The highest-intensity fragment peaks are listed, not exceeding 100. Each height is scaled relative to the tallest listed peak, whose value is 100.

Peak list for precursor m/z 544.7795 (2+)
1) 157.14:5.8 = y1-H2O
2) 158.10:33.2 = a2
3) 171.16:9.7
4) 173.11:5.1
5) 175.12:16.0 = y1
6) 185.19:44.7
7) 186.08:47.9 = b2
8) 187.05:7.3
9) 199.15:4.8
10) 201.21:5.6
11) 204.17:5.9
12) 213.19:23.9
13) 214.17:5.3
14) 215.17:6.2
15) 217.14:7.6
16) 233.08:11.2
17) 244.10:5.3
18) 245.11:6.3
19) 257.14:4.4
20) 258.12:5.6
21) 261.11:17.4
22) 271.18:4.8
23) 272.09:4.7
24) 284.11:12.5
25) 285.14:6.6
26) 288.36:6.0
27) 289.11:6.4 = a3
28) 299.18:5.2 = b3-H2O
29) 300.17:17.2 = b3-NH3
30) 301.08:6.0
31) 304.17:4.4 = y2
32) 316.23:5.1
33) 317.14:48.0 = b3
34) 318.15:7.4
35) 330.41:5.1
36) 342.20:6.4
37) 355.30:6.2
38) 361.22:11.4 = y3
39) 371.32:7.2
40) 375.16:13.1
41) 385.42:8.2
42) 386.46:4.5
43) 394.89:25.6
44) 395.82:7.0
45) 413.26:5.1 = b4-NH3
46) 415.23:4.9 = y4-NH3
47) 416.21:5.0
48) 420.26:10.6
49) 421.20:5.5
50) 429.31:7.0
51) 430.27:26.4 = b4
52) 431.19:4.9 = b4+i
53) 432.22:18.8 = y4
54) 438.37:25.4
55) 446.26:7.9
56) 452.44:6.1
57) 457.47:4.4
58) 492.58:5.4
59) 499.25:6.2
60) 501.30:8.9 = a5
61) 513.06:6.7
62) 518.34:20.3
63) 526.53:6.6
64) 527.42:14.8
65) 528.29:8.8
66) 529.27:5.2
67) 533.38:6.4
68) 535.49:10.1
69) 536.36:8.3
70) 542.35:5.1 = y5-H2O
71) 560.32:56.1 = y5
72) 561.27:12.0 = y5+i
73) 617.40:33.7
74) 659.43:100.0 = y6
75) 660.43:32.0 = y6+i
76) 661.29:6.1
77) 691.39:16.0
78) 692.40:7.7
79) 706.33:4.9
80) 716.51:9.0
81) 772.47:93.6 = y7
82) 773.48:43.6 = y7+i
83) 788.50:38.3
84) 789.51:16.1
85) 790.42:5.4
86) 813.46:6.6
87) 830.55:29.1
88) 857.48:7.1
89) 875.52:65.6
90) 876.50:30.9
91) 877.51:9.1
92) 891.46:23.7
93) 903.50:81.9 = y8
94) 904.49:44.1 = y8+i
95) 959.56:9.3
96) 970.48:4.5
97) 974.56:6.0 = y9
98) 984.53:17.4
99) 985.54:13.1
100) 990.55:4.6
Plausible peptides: {"NAMLVQAGER": "99%"}
PTMs: none
Elemental formula: C44H77N15O15S
Precursor error: +0.0 ppm
Intensity explained: 47%
Bond coverage: 9 of 9
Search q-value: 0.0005
Neutral mass: 1087.544 Da
Order not fixed by the main ion series: none

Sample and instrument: Conditions of this sample: organism: enrichment culture (Acetobacterium wieringae and Comamonas sp.); material: cells; medium: H2/bicarbonate minimal medium; treatment: no isoprene; time: 10 days. The protease here was trypsin. Fragmentation by HCD; spectra measured on Orbitrap Fusion Lumos. The fragment scans are low resolution (about ±0.5 m/z).